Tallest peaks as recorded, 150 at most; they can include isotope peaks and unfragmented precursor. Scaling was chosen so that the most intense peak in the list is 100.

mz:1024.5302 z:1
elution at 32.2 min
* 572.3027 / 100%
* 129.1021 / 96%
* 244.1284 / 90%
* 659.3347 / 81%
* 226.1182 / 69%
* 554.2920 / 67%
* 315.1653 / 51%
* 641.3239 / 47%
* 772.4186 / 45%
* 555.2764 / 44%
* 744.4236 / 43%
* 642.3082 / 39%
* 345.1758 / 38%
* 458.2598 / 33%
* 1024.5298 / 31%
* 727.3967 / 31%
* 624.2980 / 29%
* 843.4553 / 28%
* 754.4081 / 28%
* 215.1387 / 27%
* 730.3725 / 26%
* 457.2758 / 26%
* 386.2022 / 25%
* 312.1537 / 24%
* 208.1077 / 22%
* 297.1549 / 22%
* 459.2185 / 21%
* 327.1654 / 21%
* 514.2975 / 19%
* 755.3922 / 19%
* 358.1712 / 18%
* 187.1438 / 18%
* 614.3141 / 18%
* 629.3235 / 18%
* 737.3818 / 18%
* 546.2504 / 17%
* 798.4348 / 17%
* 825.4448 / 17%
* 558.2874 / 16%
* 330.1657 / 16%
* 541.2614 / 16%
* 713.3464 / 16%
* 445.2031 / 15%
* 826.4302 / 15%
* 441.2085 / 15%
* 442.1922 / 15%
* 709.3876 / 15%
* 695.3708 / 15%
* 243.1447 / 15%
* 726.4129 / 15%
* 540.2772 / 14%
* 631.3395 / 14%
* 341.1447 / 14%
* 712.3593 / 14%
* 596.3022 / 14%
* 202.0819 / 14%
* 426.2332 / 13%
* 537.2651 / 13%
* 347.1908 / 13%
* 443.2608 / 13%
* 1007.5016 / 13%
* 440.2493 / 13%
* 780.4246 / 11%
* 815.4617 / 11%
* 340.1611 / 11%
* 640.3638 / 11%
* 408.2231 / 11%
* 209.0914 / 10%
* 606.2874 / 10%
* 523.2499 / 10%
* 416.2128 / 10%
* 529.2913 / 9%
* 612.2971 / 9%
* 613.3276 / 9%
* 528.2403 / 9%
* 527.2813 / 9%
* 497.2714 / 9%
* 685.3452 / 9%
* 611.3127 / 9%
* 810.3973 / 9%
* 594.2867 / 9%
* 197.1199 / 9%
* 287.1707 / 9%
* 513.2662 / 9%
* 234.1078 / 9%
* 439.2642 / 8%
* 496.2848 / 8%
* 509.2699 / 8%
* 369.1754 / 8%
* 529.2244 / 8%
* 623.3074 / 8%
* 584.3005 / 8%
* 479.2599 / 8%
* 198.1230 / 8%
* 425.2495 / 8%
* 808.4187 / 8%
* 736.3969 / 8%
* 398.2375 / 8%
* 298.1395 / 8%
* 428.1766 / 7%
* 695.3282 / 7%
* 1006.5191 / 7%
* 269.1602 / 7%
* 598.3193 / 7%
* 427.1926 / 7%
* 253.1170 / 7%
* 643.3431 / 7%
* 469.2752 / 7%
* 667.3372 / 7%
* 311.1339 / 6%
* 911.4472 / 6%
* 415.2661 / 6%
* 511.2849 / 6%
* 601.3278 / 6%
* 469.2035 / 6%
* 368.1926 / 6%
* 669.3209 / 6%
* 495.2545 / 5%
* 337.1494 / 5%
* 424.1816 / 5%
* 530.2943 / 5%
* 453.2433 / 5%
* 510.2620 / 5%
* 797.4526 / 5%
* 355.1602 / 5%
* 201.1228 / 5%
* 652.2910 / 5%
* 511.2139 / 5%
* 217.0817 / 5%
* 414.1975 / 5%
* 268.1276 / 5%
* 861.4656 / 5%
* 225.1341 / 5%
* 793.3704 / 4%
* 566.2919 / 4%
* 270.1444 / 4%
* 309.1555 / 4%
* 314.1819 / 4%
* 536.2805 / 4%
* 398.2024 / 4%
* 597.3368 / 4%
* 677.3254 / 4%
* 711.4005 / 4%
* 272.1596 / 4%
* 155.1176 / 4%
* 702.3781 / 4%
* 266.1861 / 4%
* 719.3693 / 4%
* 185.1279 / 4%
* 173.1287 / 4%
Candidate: ITDKNSLAY [0.99]
PTMs: none; Calculated mass: 1023.5237 Da; Precursor mass error: -0.7 ppm; Share of listed intensity explained: 44%; Source protein: Pre-mRNA-splicing factor CWC22 homolog (CWC22, Q9HCG8); Neutral mass: 1023.523 Da
Fragment matches:
253.1170: y2 +AY
695.3708: y6
810.3973: y7 +D
911.4472: y8 +T
215.1387: b2 +IT
330.1657: b3 +D
458.2598: b4 +K
572.3027: b5 +N
659.3347: b6 +S
772.4186: b7 +L
843.4553: b8 +A
793.3704: y7-NH3
440.2493: b4-H2O
554.2920: b5-H2O
555.2764: b5-NH3
641.3239: b6-H2O
642.3082: b6-NH3
754.4081: b7-H2O
755.3922: b7-NH3
825.4448: b8-H2O
826.4302: b8-NH3
187.1438: a2
631.3395: a6
744.4236: a7
815.4617: a8
1006.5191: precursor-H2O
1007.5016: precursor-NH3
1024.5298: precursor
272.1596: internal-SLA
297.1549: internal-NSL-H2O
315.1653: internal-NSL
327.1654: internal-TDK-H2O
345.1758: internal-TDK
358.1712: internal-DKN
386.2022: internal-NSLA
443.2608: internal-KNSL
445.2031: internal-DKNS
459.2185: internal-TDKN

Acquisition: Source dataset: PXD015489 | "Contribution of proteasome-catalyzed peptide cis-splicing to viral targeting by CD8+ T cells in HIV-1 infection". The analysed material came from Homo sapiens. Recorded for this sample: strain: C8166; material: T cell line cells; treatment: uninfected; extract: HLA class I-bound peptides (W6/32 immunoprecipitation). No protease digestion was performed before the peptides were measured. The experiment used Orbitrap Fusion Lumos as its mass spectrometer.